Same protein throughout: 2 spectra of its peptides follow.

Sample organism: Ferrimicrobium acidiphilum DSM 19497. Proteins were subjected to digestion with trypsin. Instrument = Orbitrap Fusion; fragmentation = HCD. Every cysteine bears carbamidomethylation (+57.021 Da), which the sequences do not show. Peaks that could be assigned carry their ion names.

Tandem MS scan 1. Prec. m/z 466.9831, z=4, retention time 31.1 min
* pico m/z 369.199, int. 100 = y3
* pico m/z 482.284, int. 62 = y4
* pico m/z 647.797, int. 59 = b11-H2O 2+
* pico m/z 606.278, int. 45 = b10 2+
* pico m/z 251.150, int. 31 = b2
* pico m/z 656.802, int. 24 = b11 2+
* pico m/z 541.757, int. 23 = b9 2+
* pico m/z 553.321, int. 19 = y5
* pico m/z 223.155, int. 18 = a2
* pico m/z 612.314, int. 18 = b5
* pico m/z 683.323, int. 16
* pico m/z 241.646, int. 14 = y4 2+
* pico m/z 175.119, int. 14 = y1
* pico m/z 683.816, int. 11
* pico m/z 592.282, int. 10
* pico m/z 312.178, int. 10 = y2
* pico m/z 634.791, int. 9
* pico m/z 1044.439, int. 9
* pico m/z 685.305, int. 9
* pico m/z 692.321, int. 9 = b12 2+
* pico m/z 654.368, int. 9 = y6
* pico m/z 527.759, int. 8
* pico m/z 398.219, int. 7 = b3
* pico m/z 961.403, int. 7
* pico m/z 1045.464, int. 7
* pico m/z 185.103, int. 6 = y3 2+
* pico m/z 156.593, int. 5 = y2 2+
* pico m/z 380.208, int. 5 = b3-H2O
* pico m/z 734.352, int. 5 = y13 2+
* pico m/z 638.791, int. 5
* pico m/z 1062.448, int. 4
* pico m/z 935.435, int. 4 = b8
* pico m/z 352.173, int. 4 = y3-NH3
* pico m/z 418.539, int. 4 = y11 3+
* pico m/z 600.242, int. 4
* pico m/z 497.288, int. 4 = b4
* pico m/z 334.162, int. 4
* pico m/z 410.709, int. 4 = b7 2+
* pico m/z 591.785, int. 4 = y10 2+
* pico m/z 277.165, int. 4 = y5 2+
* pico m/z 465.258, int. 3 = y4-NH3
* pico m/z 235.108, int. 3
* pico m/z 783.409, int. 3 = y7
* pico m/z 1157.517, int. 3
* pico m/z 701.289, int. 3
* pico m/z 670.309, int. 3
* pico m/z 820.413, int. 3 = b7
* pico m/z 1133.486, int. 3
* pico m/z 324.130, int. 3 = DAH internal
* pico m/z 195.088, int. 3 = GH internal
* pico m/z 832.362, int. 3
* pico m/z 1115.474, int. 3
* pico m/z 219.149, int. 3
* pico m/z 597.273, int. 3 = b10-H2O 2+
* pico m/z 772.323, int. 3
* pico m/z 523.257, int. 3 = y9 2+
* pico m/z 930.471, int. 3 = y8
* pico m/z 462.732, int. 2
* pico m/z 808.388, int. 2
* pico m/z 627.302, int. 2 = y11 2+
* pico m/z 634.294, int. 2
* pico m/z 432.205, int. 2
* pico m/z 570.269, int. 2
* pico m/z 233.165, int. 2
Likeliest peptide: HLFVDAHDFETALGHR
How sure: secure

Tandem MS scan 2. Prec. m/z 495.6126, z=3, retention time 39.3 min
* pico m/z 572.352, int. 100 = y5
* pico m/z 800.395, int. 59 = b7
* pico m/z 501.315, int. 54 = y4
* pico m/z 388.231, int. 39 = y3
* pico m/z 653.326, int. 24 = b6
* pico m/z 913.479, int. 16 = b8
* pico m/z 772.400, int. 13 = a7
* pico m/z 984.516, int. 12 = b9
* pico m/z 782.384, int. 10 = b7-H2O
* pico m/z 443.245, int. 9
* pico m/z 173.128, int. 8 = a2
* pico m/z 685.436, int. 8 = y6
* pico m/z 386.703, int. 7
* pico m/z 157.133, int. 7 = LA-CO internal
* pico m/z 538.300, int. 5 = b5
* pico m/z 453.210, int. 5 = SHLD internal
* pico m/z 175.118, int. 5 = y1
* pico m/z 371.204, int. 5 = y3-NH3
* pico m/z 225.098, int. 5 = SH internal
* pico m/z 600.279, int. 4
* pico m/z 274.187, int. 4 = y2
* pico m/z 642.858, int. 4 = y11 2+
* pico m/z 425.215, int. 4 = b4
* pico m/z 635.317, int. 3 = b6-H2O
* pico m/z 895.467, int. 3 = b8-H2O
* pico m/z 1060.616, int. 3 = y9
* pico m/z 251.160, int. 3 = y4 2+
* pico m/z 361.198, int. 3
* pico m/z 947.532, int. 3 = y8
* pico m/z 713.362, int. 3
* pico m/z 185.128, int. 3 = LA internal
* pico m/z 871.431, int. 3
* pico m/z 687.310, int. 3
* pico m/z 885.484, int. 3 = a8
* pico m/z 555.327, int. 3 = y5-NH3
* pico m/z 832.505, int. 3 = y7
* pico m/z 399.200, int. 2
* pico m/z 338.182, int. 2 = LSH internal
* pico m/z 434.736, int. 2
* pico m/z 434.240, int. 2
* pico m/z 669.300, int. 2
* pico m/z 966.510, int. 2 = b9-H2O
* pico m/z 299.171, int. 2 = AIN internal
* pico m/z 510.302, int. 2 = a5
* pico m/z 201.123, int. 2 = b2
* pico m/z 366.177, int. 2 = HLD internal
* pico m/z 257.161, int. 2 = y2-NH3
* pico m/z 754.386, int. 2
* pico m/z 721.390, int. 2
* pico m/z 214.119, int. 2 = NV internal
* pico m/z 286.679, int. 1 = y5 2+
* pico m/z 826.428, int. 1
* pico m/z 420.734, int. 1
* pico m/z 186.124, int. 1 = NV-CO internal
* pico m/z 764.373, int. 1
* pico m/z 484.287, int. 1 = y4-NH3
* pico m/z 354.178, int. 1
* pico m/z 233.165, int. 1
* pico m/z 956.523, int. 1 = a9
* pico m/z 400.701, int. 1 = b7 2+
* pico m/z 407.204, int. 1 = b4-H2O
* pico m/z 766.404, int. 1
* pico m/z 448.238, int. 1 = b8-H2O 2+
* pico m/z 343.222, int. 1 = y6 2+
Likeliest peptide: SLSHLDFLAINVR
How sure: secure

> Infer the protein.
50S ribosomal protein L25 (rplY, A0A0D8FUX0).

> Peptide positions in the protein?
HLFVDAHDFETALGHR (39-54), SLSHLDFLAINVR (85-97).

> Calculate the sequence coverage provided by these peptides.
17% of the sequence (29 out of 174 residues).